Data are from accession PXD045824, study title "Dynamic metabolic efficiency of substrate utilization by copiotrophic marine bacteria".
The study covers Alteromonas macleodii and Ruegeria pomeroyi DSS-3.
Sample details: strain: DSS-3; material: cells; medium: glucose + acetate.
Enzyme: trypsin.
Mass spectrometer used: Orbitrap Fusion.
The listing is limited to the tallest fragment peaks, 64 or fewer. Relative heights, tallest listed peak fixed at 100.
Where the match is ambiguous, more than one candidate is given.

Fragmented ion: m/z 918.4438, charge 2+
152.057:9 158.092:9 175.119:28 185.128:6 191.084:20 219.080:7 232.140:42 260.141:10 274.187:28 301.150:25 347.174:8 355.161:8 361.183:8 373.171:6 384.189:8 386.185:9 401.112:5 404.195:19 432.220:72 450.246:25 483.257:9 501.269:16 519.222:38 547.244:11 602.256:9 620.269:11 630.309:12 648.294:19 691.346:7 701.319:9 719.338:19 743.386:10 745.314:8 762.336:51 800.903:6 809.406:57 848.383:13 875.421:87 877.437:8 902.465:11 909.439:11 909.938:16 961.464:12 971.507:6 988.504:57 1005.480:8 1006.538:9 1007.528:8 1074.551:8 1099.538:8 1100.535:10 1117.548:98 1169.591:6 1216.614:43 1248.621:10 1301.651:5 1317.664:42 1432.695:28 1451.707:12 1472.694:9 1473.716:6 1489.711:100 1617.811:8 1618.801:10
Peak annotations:
y14	1489.711
y10	1117.548
y8	875.421
y4	432.220
y15^2+	809.406
y9	988.504
y7	762.336
y11	1216.614
y12	1317.664
y2	232.140
b5	519.222
y1	175.119
y13	1432.695
int. KGD	301.150
a2	191.084
b7	719.338
b4	404.195
y6	648.294
precursor-NH3^2+	909.938
b8	848.383
b9	961.464
y5	547.244
b6	620.269
precursor-H2O^2+	909.439
int. MK	260.141
y10-H2O isotope	1100.535
y15 isotope	1618.801
y14-NH3	1472.694
b4-H2O	386.185
b6-H2O	602.256
y1-NH3	158.092
b10	1074.551
y15	1617.811
b3	347.174
y7-NH3	745.314
y3	361.183
y10-H2O	1099.538
a7	691.346
b2	219.080
int. GDTV	373.171
Candidate peptides:
#1 SMKGDTVEIINTDAEGR | high
Modifications: none
Formula: C74H126N22O30S
Precursor error: -0.0 ppm
Source protein: Probable cytosol aminopeptidase (pepA, Q5LQN5)
Location: 329-345
Species: Ruegeria pomeroyi
Observed mass: 1834.873 Da